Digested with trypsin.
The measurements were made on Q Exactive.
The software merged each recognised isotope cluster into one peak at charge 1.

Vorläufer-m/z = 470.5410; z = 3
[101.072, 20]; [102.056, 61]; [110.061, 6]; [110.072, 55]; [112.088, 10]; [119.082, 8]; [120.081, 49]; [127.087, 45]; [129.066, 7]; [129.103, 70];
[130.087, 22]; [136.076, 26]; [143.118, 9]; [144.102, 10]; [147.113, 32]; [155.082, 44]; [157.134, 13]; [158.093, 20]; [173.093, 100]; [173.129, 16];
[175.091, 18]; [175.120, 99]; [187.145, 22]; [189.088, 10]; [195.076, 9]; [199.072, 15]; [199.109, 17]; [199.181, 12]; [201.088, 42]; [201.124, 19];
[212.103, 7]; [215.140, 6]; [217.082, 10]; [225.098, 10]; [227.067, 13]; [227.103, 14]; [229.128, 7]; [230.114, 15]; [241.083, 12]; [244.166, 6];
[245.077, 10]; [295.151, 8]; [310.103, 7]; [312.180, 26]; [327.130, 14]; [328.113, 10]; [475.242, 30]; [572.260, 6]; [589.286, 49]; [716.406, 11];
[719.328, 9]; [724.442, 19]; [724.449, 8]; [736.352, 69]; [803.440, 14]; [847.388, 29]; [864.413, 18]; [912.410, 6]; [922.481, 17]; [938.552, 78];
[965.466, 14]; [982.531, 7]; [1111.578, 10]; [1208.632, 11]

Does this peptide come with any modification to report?
None.

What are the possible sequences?
AEEDTQFNYHR [0.99]

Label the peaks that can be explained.
y1 175.120; y2 312.180; y3 475.242; y4 589.286; y4++ 295.151; y5 736.352; y6 864.413; y7 965.466; b2 201.088; y1-NH3 158.093; y4-NH3 572.260; y5-NH3 719.328; y6-NH3 847.388; a2 173.093; internal-DT-CO 189.088; internal-DT-H2O 199.072; internal-TQ-H2O 212.103; internal-DT 217.082; internal-ED-H2O 227.067; internal-TQ 230.114; internal-ED 245.077; imm Q 101.072; imm E 102.056; imm H 110.072; imm R-NH3 112.088; imm F 120.081; imm Y 136.076

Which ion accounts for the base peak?
For m/z 173.093, the assignment is a2: the first 2 residues (AE), charge 1+, minus CO.